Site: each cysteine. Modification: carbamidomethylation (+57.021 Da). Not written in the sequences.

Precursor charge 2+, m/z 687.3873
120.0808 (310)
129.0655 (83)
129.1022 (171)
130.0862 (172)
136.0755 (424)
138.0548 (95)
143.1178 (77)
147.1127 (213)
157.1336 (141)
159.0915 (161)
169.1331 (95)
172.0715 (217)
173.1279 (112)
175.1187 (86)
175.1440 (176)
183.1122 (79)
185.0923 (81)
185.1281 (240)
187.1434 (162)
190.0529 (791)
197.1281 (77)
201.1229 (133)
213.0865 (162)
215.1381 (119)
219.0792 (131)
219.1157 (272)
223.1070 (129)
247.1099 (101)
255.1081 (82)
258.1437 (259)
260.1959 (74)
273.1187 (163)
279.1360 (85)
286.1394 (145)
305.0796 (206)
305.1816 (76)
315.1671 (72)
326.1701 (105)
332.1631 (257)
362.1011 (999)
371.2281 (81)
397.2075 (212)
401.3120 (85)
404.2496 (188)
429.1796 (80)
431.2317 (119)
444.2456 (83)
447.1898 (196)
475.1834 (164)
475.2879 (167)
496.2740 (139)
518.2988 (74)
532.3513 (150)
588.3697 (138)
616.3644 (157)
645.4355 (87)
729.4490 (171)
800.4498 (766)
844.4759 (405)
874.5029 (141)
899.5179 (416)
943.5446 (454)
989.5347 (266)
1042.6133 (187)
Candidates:
1. LAM(+15.99)VVDIVQELK (99%)
Mods: oxidation on M3 | Monoisotopic mass: 1372.7636 Da | Matched intensity: 23% | Bonds covered: 8 of 11 | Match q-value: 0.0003 | Source protein: Pyridoxal kinase (PDXK, O00764) | Residues: 91-102 | Species: Homo sapiens | Observed mass: 1372.760 Da | Residues whose order the peaks leave open: L1-A2, V8-E10
Ions assigned: 129.1022: y1-H2O, 130.0862: y1-NH3, 147.1127: y1, 157.1336: a2, 185.1281: b2, 260.1959: y2, 332.1631: b3, 371.2281: y3-H2O, 431.2317: b4, 616.3644: y5, 729.4490: y6, 844.4759: y7, 943.5446: y8, 1042.6133: y9

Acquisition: The sample material stems from Homo sapiens. Sample conditions: strain: hTERT ipn02.3 2lambda Schwann cell line; material: cultured Schwann cells; genotype: NF2 knockout; clone: NF2 knockout clone 3; medium: DMEM with 10% fetal bovine serum; extract: multiplexed kinase inhibitor bead (MIB) enrichment. Proteins were cut into peptides with trypsin. MS2 spectra: HCD, acquired on Q Exactive HF.